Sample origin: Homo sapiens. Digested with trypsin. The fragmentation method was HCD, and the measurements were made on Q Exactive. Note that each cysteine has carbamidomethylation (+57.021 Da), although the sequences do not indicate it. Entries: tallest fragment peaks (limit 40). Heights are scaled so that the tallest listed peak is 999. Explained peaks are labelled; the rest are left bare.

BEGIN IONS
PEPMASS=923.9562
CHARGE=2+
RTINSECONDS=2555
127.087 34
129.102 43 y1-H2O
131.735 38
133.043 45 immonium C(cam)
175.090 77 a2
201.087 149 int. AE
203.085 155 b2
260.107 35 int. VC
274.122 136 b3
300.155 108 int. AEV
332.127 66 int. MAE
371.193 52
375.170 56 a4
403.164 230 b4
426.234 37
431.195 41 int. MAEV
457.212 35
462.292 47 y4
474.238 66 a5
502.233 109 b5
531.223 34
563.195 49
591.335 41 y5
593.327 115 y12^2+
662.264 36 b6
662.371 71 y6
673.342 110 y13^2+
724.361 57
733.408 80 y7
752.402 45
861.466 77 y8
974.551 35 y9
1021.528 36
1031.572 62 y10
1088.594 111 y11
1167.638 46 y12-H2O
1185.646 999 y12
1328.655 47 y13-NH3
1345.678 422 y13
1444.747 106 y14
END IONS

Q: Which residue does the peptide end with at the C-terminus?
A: K, that is, lysine.

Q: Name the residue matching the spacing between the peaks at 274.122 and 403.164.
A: A difference of 129.042 is observed; it matches glutamate (E), residue mass 129.043.

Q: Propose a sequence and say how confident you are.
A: AMAEVCPGGLQAAETTLK
Match confidence: almost certain